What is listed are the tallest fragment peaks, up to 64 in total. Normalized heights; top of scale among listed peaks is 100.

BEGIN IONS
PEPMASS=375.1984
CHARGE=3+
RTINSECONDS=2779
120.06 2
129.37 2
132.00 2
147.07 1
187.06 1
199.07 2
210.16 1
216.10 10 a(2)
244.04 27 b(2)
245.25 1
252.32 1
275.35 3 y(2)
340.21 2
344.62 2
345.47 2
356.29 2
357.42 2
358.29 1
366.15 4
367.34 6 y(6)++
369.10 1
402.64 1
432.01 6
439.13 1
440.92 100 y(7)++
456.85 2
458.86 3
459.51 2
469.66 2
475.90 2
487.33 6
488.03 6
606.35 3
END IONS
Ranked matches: {"GWFTEIDKK": "very high, 99%"}
Modifications: none | Elemental formula: C53H78N12O15 | Calculated mass: 1122.5710 Da | Error: +2.1 ppm

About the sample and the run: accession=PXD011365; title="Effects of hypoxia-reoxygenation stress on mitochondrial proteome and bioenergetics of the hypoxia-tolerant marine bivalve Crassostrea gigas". Species: Magallana gigas. Proteins were proteolysed with trypsin. Dissociation method: CID. Fragment m/z values are accurate only to about 0.5.